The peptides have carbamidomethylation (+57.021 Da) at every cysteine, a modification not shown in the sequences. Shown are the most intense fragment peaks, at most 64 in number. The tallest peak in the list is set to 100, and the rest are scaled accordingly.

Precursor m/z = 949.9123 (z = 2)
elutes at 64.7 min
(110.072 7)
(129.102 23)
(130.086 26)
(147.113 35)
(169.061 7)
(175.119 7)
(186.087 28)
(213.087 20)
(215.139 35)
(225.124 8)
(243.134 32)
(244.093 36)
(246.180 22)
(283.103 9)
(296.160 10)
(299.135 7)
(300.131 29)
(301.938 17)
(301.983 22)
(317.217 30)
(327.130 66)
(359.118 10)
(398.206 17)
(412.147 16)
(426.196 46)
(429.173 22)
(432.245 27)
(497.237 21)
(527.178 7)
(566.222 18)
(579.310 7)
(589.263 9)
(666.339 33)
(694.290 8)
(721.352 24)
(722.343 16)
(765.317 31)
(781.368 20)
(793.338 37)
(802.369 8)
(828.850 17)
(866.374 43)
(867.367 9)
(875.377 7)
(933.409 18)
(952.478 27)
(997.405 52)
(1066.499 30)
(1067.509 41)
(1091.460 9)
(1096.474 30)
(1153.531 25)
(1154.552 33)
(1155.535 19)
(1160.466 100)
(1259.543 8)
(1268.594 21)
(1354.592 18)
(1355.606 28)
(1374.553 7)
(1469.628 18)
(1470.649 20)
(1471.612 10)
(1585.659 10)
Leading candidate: EIAPDNVYMTAQEM[Oxidation]DR
Confidence: 0.90
Elemental formula: C78H123N21O30S2; Calculated mass: 1897.8186 Da; Mass error: -4.5 ppm; Bond coverage: 10 of 15
Marked peaks:
175.119	y1
215.139	a2
225.124	b2-H2O
243.134	b2
296.160	b3-H2O
327.130	int(PDN)
426.196	int(PDNV)
566.222	y4
589.263	int(PDNVY)
694.290	y5
721.352	b7-H2O
722.343	b7-NH3
765.317	y6
793.338	y13 2+
802.369	y7-CH4SO
828.850	y14 2+
866.374	y7
933.409	y8-CH4SO
997.405	y8
1096.474	y9-CH4SO
1160.466	y9
1259.543	y10
1585.659	y13

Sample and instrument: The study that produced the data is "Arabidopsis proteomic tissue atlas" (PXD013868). Biological source: Arabidopsis thaliana. Sample details: strain: Columbia-0; genotype: wild type. Proteolytic enzyme: trypsin. Instrument: Q Exactive HF, HCD.